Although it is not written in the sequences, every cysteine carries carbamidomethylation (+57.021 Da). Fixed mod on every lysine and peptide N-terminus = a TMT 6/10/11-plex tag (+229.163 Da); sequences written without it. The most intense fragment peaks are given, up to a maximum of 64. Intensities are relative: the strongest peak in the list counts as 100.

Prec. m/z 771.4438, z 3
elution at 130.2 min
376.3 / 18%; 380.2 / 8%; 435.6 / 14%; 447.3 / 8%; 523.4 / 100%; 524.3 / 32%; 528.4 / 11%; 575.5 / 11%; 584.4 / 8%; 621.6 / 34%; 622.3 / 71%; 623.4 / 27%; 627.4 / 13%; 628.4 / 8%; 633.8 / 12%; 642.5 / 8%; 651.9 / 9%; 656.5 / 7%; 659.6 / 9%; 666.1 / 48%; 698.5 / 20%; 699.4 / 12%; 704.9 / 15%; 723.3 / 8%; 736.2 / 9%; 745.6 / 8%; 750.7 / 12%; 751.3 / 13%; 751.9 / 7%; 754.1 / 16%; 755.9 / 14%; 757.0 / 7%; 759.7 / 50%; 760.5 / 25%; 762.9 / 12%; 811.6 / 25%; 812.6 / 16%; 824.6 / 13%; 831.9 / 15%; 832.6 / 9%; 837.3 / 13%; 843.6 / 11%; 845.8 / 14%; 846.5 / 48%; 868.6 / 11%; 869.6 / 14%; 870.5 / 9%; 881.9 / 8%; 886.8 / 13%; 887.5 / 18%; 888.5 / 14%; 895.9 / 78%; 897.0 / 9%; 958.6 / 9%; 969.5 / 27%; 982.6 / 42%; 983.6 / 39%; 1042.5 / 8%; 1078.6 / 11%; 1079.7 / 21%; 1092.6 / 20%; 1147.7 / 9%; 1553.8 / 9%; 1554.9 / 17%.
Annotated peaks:
376.3  y1 +K
523.4  y2 +F
622.3  y3 +V
759.7  y4 +H
887.5  y5 +Q
958.6  y6 +A
666.1  y10^2+
723.3  y11^2+ +N
843.6  y14^2+ +ALG
633.8  y16^3+ +NV
528.4  b3 +ALN
698.5  b5 +VA
811.6  b6 +L
868.6  b7 +G
982.6  b8 +N
1079.7  b9 +P
1553.8  b14
895.9  b16^2+ +HV
969.5  b17^2+ +F
869.6  y5-H2O
1042.5  y7-NH3
627.4  b4 or b11^2+
524.3  y2 isotope
623.4  y3 isotope
699.4  b5 isotope
760.5  y4 isotope
812.6  b6 isotope
870.5  y5-H2O isotope
Match: ALNVALGNPSSTAQHVFK (prob. 0.99)
Modified residues: only the fixed ones | Molecular formula: C98[13C]8H172N26[15N]2O29 | Monoisotopic mass: 2311.3054 Da | Bond coverage: 14 of 17 | Protein match: DNA polymerase zeta catalytic subunit (REV3L, O60673) | Residues: 86-103 | Order not shown by the fragments: A1-L2, S10-T12

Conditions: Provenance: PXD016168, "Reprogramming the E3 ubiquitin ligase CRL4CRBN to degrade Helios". The analysed material came from Homo sapiens. Sample conditions: run type: fraction series; strain: Jurkat; material: cells; health: T-cell acute lymphoblastic leukemia cell line; time: 4 hours; tmt channels: vehicle (DMSO) x3, ALV1 1 µM, ALV2 1 µM; fraction: 7. For digestion, trypsin was used. The measurements used Orbitrap Fusion Lumos as the mass spectrometer and CID for fragmentation. Fragment masses are of low resolution, good to about 0.5 m/z.